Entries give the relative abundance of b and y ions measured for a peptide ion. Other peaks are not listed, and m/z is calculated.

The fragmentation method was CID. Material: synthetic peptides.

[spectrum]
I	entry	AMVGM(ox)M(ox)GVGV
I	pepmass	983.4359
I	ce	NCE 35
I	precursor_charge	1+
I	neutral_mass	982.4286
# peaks
(302.153 0.01) = b3
(331.198 0.01) = y4
(359.175 0.01) = b4
(478.233 0.06) = y5
(506.210 0.03) = b5
(625.268 0.04) = y6
(653.246 0.10) = b6
(682.290 0.24) = y7
(710.267 0.13) = b7
(781.358 0.47) = y8
(809.335 1.00) = b8
(866.357 0.20) = b9
(912.399 0.01) = y9

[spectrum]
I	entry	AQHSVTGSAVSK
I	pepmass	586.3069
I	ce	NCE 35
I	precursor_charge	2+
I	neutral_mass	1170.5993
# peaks
(200.103 0.03) = b2
(234.145 0.04) = y2
(325.179 0.01) = y7^2+
(333.213 0.02) = y3
(337.162 0.08) = b3
(341.169 0.01) = b7^2+
(374.714 0.01) = y8^2+
(404.250 0.02) = y4
(418.230 0.01) = y9^2+
(420.204 0.01) = b9^2+
(424.194 0.05) = b4
(469.738 0.02) = b10^2+
(486.759 1.00) = y10^2+
(491.282 0.03) = y5
(513.254 0.04) = b11^2+
(523.262 0.11) = b5
(548.304 0.08) = y6
(624.310 0.03) = b6
(649.352 0.18) = y7
(681.331 0.01) = b7
(748.420 0.13) = y8
(768.363 0.10) = b8
(835.452 0.25) = y9
(839.401 0.02) = b9
(938.469 0.06) = b10
(972.511 0.15) = y10
(1025.501 0.04) = b11
(1100.569 0.01) = y11

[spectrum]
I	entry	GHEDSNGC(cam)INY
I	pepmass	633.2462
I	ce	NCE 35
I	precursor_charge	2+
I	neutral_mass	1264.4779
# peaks
(182.081 0.01) = y1
(195.088 0.01) = b2
(296.124 0.30) = y2
(324.130 0.04) = b3
(409.208 0.10) = y3
(429.146 0.02) = b8^2+
(439.157 0.04) = b4
(485.688 0.08) = b9^2+
(526.189 0.23) = b5
(542.709 0.88) = b10^2+
(569.239 0.02) = y4
(604.735 1.00) = y10^2+
(626.260 0.05) = y5
(640.232 0.03) = b6
(697.254 0.07) = b7
(740.303 0.05) = y6
(827.335 0.04) = y7
(857.284 0.24) = b8
(942.362 0.02) = y8
(970.368 0.89) = b9
(1071.405 0.01) = y9
(1084.411 0.15) = b10

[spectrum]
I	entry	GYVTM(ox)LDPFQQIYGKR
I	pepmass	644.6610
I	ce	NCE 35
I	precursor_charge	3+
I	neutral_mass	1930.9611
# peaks
(221.092 0.05) = b2
(262.153 0.01) = y4^2+
(303.214 0.01) = y2
(320.160 0.05) = b3
(360.235 0.01) = y3
(382.724 0.01) = y6^2+
(421.208 0.03) = b4
(520.288 0.01) = y8^2+
(523.299 0.01) = y4
(568.244 0.05) = b5
(568.814 0.17) = y9^2+
(626.328 0.18) = y10^2+
(681.328 0.04) = b6
(682.870 0.21) = y11^2+
(756.387 0.27) = y12^2+
(764.441 0.01) = y6
(796.355 0.02) = b7
(806.911 1.00) = y13^2+
(856.445 0.32) = y14^2+
(879.432 0.01) = b15^2+
(892.500 0.01) = y7
(893.407 0.01) = b8
(1039.568 0.01) = y8
(1040.476 0.01) = b9
(1136.621 0.01) = y9
(1168.534 0.01) = b10
(1251.648 0.01) = y10
(1296.593 0.01) = b11
(1364.732 0.01) = y11
(1409.677 0.01) = b12

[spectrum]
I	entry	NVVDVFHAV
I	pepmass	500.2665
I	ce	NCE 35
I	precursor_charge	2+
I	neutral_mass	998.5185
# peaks
(189.123 0.01) = y2
(214.119 0.29) = b2
(313.187 0.16) = b3
(326.182 0.04) = y3
(344.177 0.01) = y6^2+
(393.711 0.01) = y7^2+
(406.208 0.01) = b7^2+
(428.214 0.05) = b4
(441.727 0.03) = b8^2+
(443.245 0.02) = y8^2+
(473.251 0.11) = y4
(527.282 0.05) = b5
(572.319 0.05) = y5
(674.351 0.02) = b6
(687.346 0.30) = y6
(786.414 1.00) = y7
(811.410 0.02) = b7
(882.447 0.01) = b8
(885.483 0.01) = y8

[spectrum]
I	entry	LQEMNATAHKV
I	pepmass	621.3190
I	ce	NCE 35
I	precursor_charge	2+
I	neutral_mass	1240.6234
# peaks
(242.150 0.31) = b2
(246.181 0.12) = y2
(371.193 0.25) = b3
(383.240 0.15) = y3
(436.226 0.03) = y8^2+
(454.277 0.08) = y4
(498.732 0.08) = b9^2+
(500.748 0.16) = y9^2+
(502.233 0.09) = b4
(555.325 0.47) = y5
(562.779 0.62) = b10^2+
(564.777 0.23) = y10^2+
(626.362 0.02) = y6
(687.313 0.09) = b6
(740.405 0.20) = y7
(788.361 0.01) = b7
(859.398 0.04) = b8
(871.445 0.41) = y8
(996.457 0.35) = b9
(1000.488 1.00) = y9
(1128.547 0.02) = y10

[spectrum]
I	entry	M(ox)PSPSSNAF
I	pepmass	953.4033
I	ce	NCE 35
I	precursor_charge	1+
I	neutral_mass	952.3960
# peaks
(332.127 0.01) = b3
(351.166 0.02) = y3
(429.180 0.02) = b4
(438.198 0.05) = y4
(516.212 0.05) = b5
(525.230 0.01) = y5
(603.244 0.05) = b6
(622.283 1.00) = y6
(709.315 0.60) = y7
(717.287 0.13) = b7
(788.324 0.36) = b8
(806.368 0.06) = y8